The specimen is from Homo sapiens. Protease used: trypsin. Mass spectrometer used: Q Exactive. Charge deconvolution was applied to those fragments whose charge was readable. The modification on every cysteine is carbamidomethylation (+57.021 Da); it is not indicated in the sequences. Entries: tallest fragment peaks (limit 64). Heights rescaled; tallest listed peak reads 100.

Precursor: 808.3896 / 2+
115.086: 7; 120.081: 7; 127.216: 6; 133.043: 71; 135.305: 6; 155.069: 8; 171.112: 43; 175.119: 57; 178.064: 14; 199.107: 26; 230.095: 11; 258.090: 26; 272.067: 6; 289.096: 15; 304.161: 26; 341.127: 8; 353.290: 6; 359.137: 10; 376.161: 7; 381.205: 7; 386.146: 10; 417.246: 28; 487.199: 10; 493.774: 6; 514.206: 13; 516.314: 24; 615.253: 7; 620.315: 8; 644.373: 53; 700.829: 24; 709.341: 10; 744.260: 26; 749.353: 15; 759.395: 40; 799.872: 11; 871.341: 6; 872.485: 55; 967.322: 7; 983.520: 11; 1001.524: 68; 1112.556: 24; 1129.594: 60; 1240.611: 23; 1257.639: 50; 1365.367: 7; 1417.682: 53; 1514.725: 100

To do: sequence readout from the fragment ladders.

Neutral precursor mass: 1614.765 Da, from m/z 808.3896 at charge 2+.

Reading the y ions from the C-terminus, with water plus a proton (19.018) as the start:
y1 175.119: +156.101 = R
y2 304.161: +129.042 = E
y3 417.246: +113.085 = L/I
y4 516.314: +99.068 = V
y5 644.373: +128.059 = Q
y6 759.395: +115.022 = D
y7 872.485: +113.090 = L/I
y8 1001.524: +129.039 = E
y9 1129.594: +128.070 = Q
y10 1257.639: +128.045 = Q
y11 1417.682: +160.043 = C(+57.02)
y12 1514.725: +97.043 = P
From the final y ion to the full peptide (MH+): 101.05 = T

b series, N-terminal residue first, counted from a proton (1.007):
b2 199.107: +198.100 = a gap that could be P + T
b3 359.137: +160.030 = C(+57.02)
b4 487.199: +128.062 = Q
b5 615.253: +128.054 = Q

The matching sequence is TPCQQELDQVLER, which has a calculated mass of 1614.767 Da. The steps do not tell L from I, so the letters chosen there are not shown by the ladders.

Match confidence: 0.99
Peaks accounted for: 133.043 [C(cam) immonium] | 171.112 [a(2)] | 175.119 [y(1)] | 199.107 [b(2)] | 230.095 [PC-CO internal] | 258.090 [PC internal] | 289.096 [CQ internal] | 304.161 [y(2)] | 341.127 [b(3)-H2O] | 359.137 [b(3)] | 386.146 [PCQ internal] | 417.246 [y(3)] | 487.199 [b(4)] | 514.206 [PCQQ internal] | 516.314 [y(4)] | 615.253 [b(5)] | 620.315 [y(10)-H2O++] | 644.373 [y(5)] | 700.829 [y(11)-NH3++] | 709.341 [y(11)++] | 749.353 [y(12)-NH3++] | 759.395 [y(6)] | 799.872 [parent-NH3++] | 872.485 [y(7)] | 983.520 [y(8)-H2O] | 1001.524 [y(8)] | 1112.556 [y(9)-NH3] | 1129.594 [y(9)] | 1240.611 [y(10)-NH3] | 1257.639 [y(10)] | 1417.682 [y(11)] | 1514.725 [y(12)]